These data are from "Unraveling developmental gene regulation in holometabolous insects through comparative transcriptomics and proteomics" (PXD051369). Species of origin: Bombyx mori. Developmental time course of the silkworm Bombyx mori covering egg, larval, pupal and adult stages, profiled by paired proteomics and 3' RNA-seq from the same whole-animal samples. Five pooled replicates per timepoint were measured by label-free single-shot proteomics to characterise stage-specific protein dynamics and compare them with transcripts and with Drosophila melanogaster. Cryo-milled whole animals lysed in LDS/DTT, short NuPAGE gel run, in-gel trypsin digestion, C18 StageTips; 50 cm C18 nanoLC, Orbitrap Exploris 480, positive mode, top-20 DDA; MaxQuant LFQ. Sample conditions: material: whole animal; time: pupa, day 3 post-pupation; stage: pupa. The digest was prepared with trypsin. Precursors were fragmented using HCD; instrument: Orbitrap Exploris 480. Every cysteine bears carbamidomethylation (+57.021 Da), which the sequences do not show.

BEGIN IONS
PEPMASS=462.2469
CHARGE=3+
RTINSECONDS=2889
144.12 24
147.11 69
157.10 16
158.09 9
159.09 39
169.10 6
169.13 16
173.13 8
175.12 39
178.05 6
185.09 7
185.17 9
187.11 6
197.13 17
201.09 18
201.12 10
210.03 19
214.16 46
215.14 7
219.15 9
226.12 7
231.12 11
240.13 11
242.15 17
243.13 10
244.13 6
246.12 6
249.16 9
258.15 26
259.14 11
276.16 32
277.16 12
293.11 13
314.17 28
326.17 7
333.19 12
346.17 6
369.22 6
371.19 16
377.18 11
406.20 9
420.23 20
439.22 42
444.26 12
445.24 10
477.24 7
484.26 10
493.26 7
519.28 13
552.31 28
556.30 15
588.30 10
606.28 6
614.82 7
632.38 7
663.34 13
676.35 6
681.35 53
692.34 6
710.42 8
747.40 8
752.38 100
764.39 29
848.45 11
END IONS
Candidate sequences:
* GVDKHTDLVSWK - high, 99%
PTMs: none
Formula: C62H97N17O19
Calculated mass: 1383.7147 Da
Share of listed intensity explained: 21%
Bonds covered: 8 of 11
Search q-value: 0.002
From protein: Low molecular mass lipoprotein PBMHP-12 (P09335)
Protein's organism: Bombyx mori
Measured neutral mass: 1383.719 Da
Termini: one end was not made by the enzyme
Stretches of unproven order: G1-V2, D3-K4, L8-V9
Fragment matches:
147.11 y1
333.19 y2
420.23 y3
632.38 y5
747.40 y6
848.45 y7
493.26 y8^2
614.82 y10^2
157.10 b2
377.18 b7^2
484.26 y8-H2O^2
244.13 a3
159.09 imm(W)